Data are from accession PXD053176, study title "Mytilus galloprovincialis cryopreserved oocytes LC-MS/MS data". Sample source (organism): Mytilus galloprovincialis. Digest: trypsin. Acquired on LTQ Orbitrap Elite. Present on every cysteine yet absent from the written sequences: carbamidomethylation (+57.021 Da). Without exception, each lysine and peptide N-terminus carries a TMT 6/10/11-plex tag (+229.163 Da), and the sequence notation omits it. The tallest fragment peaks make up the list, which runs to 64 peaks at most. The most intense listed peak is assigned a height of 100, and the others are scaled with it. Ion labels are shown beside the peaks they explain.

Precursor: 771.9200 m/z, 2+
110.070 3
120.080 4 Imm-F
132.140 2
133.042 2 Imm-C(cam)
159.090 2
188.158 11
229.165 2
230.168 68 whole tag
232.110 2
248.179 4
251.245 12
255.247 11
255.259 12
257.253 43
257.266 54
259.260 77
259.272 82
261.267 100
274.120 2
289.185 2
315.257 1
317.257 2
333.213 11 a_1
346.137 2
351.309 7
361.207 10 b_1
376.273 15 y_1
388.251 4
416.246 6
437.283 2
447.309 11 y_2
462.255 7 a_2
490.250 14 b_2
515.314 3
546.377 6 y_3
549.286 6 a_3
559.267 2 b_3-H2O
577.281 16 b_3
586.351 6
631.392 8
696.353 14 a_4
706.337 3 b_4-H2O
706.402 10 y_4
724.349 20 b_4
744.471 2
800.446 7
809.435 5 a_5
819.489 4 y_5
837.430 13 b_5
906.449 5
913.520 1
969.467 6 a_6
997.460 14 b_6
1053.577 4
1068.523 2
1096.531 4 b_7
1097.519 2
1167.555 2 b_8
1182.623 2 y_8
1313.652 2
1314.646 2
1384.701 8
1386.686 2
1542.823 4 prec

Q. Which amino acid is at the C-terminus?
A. Lysine, written K.

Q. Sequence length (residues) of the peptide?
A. The peptide is 9 residues long.

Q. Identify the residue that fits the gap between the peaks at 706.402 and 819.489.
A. With a residue mass of 113.084, leucine or isoleucine (L/I) matches the gap of 113.087.

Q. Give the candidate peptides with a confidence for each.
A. MESFLCVAK - confident
Probably mixed in: WVAVDLPSAK, 2+, precursor 772.46. Ions: 515.314 is b_2 | 586.351 is b_3 | 631.392 is y_4 | 744.471 is y_5 | 800.446 is b_5